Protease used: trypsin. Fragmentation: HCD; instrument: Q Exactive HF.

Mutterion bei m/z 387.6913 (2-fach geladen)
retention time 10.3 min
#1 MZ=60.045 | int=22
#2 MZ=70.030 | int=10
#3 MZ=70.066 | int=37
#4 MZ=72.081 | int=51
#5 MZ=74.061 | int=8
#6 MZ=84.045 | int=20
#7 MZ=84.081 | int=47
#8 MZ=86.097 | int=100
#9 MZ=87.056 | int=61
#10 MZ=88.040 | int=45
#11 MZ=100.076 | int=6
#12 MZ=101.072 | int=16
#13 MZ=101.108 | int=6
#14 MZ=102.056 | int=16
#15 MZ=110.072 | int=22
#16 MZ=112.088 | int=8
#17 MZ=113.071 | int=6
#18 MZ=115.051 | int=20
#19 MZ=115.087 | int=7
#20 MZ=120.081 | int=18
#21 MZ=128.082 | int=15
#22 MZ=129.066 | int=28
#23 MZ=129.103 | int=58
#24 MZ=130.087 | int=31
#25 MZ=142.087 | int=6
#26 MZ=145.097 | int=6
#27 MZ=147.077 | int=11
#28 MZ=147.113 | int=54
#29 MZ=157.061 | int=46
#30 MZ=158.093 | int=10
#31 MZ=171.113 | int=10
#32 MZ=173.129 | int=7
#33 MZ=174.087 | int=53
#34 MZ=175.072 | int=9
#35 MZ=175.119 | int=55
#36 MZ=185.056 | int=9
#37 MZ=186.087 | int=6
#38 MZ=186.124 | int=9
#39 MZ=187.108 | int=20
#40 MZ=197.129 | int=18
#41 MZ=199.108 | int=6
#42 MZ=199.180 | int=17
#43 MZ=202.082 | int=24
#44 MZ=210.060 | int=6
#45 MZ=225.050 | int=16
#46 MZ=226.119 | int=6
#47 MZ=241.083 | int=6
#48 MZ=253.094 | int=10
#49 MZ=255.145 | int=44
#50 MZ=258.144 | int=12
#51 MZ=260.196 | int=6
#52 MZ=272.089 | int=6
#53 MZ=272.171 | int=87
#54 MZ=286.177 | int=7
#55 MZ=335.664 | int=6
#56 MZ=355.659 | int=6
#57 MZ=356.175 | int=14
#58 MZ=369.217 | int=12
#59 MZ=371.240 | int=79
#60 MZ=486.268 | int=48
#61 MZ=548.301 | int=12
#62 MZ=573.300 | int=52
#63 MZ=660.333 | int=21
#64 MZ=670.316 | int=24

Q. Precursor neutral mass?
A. Multiplying (m/z − 1.00728) by 2 gives a neutral mass of 773.368 Da.

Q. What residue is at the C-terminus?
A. Arginine [R].

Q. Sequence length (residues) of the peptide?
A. It contains 7 residues.

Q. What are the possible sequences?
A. NSSDVPR [secure]

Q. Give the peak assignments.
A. 272.171 = y2, 371.240 = y3, 87.056 = a1, 175.119 = y1, 174.087 = a2, 573.300 = y5, 72.081 = imm. V, 486.268 = y4, 157.061 = int SS-H2O, 88.040 = imm. D, 255.145 = y2-NH3, 70.066 = imm. P, 202.082 = b2, 60.045 = imm. S, 660.333 = y6, 197.129 = int VP, 147.077 = int SS-CO, 158.093 = y1-NH3, 185.056 = b2-NH3, 175.072 = int SS, 112.088 = imm. R-NH3, 272.089 = b3-NH3

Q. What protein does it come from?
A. EOG090X04TT (cox-15, Q22251, Caenorhabditis elegans), residues 195 to 201.

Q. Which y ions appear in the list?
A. y1, y2, y3, y4, y5 and y6.

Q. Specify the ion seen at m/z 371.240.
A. You are looking at y3 at m/z 371.240, which corresponds to the last 3 residues (VPR), charge 1+.

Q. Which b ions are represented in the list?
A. b2.